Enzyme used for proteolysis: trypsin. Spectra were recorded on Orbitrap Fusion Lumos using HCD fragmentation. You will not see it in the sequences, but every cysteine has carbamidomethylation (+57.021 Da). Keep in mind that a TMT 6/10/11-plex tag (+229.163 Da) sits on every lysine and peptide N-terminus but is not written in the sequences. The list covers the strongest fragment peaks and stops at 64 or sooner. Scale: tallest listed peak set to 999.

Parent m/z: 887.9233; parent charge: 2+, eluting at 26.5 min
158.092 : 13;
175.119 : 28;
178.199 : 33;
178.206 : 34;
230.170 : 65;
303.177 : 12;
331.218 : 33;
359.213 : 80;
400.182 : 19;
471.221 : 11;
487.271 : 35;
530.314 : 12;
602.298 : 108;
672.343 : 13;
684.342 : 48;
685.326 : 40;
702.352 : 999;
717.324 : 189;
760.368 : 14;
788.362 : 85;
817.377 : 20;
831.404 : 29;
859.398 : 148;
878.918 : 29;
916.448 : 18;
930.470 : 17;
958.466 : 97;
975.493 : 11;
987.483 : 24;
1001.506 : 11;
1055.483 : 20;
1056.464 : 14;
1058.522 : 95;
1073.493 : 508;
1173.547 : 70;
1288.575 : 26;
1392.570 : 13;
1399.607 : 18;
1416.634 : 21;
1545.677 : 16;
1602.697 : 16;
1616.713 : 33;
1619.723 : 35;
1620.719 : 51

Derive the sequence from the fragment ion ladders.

Precursor m/z = 887.9233, charge = 2+, neutral mass = 1773.832 Da.

The y ions, taken from the C-terminus, build up from water plus a proton (19.018):
y1 175.119: +156.101 = R
y ion 303.177: +128.058 = perhaps Q, or A + G (order unknown)
y ion 702.352: +399.175 = unidentified residues
y ion 817.377: +115.025 = D
y ion 916.448: +99.071 = V
y ion 987.483: +71.035 = A
y ion 1058.522: +71.039 = A
y ion 1173.547: +115.025 = D
y ion 1288.575: +115.028 = D
y ion 1416.634: +128.059 = Q
Delta (MH+ - last y): 358.21 = E with the terminal +229.16

The b ladder begins at 1.007 (a proton) and is read from the N-terminus:
b1 359.213: +358.206 = E with the terminal +229.16
b2 487.271: +128.058 = Q
b3 602.298: +115.027 = D
b4 717.324: +115.026 = D
b5 788.362: +71.038 = A
b6 859.398: +71.036 = A
b7 958.466: +99.068 = V
b8 1073.493: +115.027 = D

That gives EQDDAAVD[399.175 Da][128.058 Da]R; these steps do not settle the rest.

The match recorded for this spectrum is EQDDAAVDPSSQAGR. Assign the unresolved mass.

PSSQ accounts for the 399.175 gap (calc. 399.175).
AG accounts for the 128.058 gap (calc. 128.059).
Total: 1773.833 Da calculated, 1773.832 Da from the precursor.

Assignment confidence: 99%
Fragment ions: 175.119: y1; 303.177: y3; 702.352: y7; 817.377: y8; 916.448: y9; 987.483: y10; 1058.522: y11; 1173.547: y12; 1288.575: y13; 1416.634: y14; 359.213: b1; 487.271: b2; 602.298: b3; 717.324: b4; 788.362: b5; 859.398: b6; 958.466: b7; 1073.493: b8; 158.092: y1-NH3; 684.342: y7-H2O; 685.326: y7-NH3; 1399.607: y14-NH3; 1055.483: b8-H2O; 1056.464: b8-NH3; 331.218: a1; 760.368: a5; 831.404: a6; 930.470: a7; 878.918: precursor-H2O 2+; 400.182: internal-PSSQ; 471.221: internal-PSSQA; 230.170: whole tag